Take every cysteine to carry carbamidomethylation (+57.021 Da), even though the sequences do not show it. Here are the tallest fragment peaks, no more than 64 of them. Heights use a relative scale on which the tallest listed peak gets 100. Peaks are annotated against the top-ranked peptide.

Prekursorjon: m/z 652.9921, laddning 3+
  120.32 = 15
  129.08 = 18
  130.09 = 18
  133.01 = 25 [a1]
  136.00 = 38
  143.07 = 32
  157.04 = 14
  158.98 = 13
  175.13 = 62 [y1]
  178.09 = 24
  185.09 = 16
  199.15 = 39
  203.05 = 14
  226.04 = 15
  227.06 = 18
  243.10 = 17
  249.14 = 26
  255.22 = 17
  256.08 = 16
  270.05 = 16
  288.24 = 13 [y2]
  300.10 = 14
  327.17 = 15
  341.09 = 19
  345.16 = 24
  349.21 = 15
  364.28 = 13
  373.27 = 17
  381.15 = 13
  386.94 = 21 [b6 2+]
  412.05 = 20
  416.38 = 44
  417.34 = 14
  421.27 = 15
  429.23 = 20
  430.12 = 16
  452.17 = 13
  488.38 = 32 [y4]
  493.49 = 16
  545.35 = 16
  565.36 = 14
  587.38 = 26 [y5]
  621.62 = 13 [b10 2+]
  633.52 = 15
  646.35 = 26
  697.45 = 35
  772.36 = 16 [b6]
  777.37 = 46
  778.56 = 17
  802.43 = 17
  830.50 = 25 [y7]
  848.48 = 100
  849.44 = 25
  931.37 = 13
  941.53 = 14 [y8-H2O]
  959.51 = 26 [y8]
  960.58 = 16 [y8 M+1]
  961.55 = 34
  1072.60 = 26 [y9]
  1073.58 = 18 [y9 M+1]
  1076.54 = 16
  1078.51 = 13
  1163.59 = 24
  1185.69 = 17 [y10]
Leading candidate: CCGKEHLIENEVSILR (confidence 0.99)
Formula: C81H137N25O27S2
Calculated mass: 1955.9557 Da
Backbone bonds with an ion: 9 of 15
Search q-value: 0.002
Residues whose order the peaks leave open: C1-H6, S13-I14

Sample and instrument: In terms of species, the sample is from Rattus norvegicus. Sample conditions: material: cortical neuron lysate; time: 7 days in vitro; extract: GST-14-3-3 epsilon pull-down. Proteolytic enzyme: trypsin. The peptides were measured on Orbitrap Fusion. Fragments were measured at unit resolution, so match them within 0.5 m/z.